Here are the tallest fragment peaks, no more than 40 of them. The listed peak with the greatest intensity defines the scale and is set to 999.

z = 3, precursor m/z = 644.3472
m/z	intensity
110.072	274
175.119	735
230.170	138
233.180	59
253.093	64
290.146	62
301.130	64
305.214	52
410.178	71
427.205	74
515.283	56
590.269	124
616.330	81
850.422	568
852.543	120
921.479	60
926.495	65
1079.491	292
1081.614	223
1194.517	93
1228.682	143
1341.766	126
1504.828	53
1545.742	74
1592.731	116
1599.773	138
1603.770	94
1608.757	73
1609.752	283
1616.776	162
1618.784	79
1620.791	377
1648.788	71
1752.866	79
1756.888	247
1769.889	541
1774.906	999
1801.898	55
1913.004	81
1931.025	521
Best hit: [+304.2071]-K[+304.2071]DNDFIYHDR, 99%
Mods: a TMTpro tag on the N-terminus and a TMTpro tag on K1; Intensity explained: 48%; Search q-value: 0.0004
Marked peaks: y1 175.119, y6 850.422, parent 1931.025, y8 1079.491, Imm-H 110.072, b4 1081.614, b5 1228.682, b6 1341.766, y4 590.269, b2 852.543, y9 1194.517, y3 427.205, y3-NH3 410.178, internal-HD 253.093, internal-YH 301.130, y2 290.146, b7 1504.828, tag ion 305.214

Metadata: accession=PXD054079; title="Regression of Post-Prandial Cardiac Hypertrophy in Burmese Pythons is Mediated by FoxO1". organism=Python bivittatus. Sample details: material: heart ventricle tissue; mixed: pooled feeding timepoints (TMT multiplex). The digestion used trypsin. Data acquired on Q Exactive HF-X. Note that fragments of known charge are reported as if singly charged.